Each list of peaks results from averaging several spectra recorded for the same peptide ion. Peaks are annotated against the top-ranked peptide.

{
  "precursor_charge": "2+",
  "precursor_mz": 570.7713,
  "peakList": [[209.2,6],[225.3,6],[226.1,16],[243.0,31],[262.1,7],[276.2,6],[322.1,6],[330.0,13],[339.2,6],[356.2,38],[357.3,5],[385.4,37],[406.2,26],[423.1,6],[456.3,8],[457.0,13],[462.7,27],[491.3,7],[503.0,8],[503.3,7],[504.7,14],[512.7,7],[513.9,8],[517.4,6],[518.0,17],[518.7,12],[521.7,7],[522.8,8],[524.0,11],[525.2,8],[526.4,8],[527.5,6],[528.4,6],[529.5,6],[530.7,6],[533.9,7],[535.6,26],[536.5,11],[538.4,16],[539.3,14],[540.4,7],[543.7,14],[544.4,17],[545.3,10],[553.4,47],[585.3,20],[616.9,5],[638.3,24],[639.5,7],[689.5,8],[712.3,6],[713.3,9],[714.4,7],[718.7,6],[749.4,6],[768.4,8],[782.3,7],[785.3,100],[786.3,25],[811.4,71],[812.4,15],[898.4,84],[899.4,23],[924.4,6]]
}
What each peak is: y2 (276.2), y3 (423.1), y5 (638.3), y6 (785.3), y7 (898.4), b2 (243.0), b3 (356.2), b4 (503.3), y3-NH3 (406.2), y8-H2O²⁺ (504.7), b2-NH3 (226.1), b3-NH3 (339.2), b3+i (357.3), y6+i (786.3), y7+i (899.4)
Top hit: NQIFNTM[Oxidation]EK (secure)
Mods: oxidation on M7
Elemental formula: C48H77N13O17S
Calculated monoisotopic mass: 1139.5281 Da
Cleavages seen: 5 of 8
Source protein: Uncharacterized protein C4.03c (SPBC4.03c, Q9USS7)

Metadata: The sample was prepared from Schizosaccharomyces pombe. Fragmentation | CID. Low-resolution MS/MS; allow 0.5 m/z on fragment masses.